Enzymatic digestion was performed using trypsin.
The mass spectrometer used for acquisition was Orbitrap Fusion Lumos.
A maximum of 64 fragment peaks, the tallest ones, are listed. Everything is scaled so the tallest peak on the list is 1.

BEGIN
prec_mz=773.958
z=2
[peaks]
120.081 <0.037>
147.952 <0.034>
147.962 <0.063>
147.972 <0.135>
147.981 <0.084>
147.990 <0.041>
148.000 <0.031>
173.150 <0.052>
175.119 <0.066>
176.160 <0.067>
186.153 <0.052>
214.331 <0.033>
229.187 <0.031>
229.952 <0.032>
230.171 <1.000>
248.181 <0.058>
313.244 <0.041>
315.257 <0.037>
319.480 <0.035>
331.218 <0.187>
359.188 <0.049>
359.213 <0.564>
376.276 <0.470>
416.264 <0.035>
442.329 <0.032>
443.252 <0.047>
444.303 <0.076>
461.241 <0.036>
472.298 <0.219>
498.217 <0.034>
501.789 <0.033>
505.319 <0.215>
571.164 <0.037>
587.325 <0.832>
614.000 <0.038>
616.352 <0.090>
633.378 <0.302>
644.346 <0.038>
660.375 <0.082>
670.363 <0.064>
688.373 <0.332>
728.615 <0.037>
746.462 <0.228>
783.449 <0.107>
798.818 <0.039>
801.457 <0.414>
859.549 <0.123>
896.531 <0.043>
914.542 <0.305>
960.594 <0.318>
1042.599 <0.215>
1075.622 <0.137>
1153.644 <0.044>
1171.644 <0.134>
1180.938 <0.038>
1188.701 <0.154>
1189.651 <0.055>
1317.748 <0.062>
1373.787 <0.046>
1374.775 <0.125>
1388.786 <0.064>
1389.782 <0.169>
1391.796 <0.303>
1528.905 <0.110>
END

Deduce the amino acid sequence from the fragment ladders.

The precursor sits at m/z 773.958 with charge 2+, so the neutral mass is 1545.901 Da.

Start at 19.018 (water plus a proton) and follow the y series from the C-terminus:
y1 376.276: +357.258 = K(+229.16)
y2 505.319: +129.043 = E
y3 633.378: +128.059 = Q
y4 746.462: +113.084 = L/I
y5 859.549: +113.087 = L/I
y6 960.594: +101.045 = T
y7 1075.622: +115.028 = D
y8 1188.701: +113.079 = L/I
Delta mass, final y ion to intact peptide (MH+): 358.21 = E with the terminal +229.16

Take a proton (1.007) as the start and read the b series from the N-terminus:
b1 359.213: +358.206 = E with the terminal +229.16
b2 472.298: +113.085 = L/I
b3 587.325: +115.027 = D
b4 688.373: +101.048 = T
b5 801.457: +113.084 = L/I
b6 914.542: +113.085 = L/I
b7 1042.599: +128.057 = Q
b8 1171.644: +129.045 = E
The gap from the last b ion to the whole peptide (MH+, less water) is 357.25, which corresponds to K(+229.16)

The matched peptide reads [TMT6plex]-ELDTLLQEK[TMT6plex] and has a calculated mass of 1545.902 Da. The ladders do not distinguish L from I.

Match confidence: 99%
Annotated peaks: y1 at 376.276; y2 at 505.319; y3 at 633.378; y4 at 746.462; y5 at 859.549; y6 at 960.594; y7 at 1075.622; y8 at 1188.701; b1 at 359.213; b2 at 472.298; b3 at 587.325; b4 at 688.373; b5 at 801.457; b6 at 914.542; b7 at 1042.599; b8 at 1171.644; y3-NH3 at 616.352; b4-H2O at 670.363; b5-H2O at 783.449; b6-H2O at 896.531; a1 at 331.218; a2 at 444.303; a4 at 660.375; internal LDTL at 443.252; cleaved tag at 230.171